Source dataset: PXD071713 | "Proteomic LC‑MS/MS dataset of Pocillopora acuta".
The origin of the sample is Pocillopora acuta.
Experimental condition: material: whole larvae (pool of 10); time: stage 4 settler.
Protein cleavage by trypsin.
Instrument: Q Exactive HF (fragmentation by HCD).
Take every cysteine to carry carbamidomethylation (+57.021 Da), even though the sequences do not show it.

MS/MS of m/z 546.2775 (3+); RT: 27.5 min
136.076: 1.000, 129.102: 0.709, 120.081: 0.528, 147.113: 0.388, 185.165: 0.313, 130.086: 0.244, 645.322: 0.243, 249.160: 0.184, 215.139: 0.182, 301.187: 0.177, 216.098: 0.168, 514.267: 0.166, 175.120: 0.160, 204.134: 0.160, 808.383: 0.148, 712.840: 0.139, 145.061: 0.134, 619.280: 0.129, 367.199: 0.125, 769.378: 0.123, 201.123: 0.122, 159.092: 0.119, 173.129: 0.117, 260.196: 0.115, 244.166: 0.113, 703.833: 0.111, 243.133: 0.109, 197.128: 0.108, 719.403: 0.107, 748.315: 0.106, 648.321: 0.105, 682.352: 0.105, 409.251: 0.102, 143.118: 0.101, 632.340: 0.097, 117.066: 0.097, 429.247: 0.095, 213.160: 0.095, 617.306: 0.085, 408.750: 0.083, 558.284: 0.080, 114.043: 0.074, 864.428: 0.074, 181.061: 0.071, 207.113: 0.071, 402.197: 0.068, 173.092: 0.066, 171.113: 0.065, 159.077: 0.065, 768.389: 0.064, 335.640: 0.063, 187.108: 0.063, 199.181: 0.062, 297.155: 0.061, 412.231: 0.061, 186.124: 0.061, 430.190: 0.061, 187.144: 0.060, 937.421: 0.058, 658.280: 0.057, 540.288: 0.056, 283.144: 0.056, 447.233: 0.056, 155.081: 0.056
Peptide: VLEGEEEKNYWLK
Reliability: strong
Modified residues: none | Mass error: -2.3 ppm | Backbone bonds with an ion: 5 of 12 | Measured neutral mass: 1635.811 Da | Order not shown by the fragments: G4-W11
Ion assignments:
136.076: 1.000 [Y immonium], 129.102: 0.709 [y(1)-H2O], 120.081: 0.528 [unknown], 147.113: 0.388 [y(1)], 185.165: 0.313 [a(2)], 130.086: 0.244 [y(1)-NH3], 645.322: 0.243 [unknown], 249.160: 0.184 [unknown], 215.139: 0.182 [unknown], 301.187: 0.177 [unknown], 216.098: 0.168 [unknown], 514.267: 0.166 [unknown], 175.120: 0.160 [unknown], 204.134: 0.160 [unknown], 808.383: 0.148 [unknown], 712.840: 0.139 [y(11)++], 145.061: 0.134 [unknown], 619.280: 0.129 [unknown], 367.199: 0.125 [unknown], 769.378: 0.123 [y(12)++], 201.123: 0.122 [unknown], 159.092: 0.119 [W immonium], 173.129: 0.117 [unknown], 260.196: 0.115 [y(2)], 244.166: 0.113 [unknown], 703.833: 0.111 [y(11)-H2O++], 243.133: 0.109 [unknown], 197.128: 0.108 [unknown], 719.403: 0.107 [unknown], 748.315: 0.106 [unknown], 648.321: 0.105 [y(10)++], 682.352: 0.105 [unknown], 409.251: 0.102 [unknown], 143.118: 0.101 [unknown], 632.340: 0.097 [unknown], 117.066: 0.097 [unknown], 429.247: 0.095 [y(3)-NH3], 213.160: 0.095 [b(2)], 617.306: 0.085 [unknown], 408.750: 0.083 [unknown], 558.284: 0.080 [unknown], 114.043: 0.074 [unknown], 864.428: 0.074 [unknown], 181.061: 0.071 [unknown], 207.113: 0.071 [unknown], 402.197: 0.068 [unknown], 173.092: 0.066 [unknown], 171.113: 0.065 [unknown], 159.077: 0.065 [unknown], 768.389: 0.064 [unknown], 335.640: 0.063 [unknown], 187.108: 0.063 [unknown], 199.181: 0.062 [unknown], 297.155: 0.061 [unknown], 412.231: 0.061 [unknown], 186.124: 0.061 [unknown], 430.190: 0.061 [unknown], 187.144: 0.060 [unknown], 937.421: 0.058 [unknown], 658.280: 0.057 [unknown], 540.288: 0.056 [unknown], 283.144: 0.056 [unknown], 447.233: 0.056 [unknown], 155.081: 0.056 [unknown]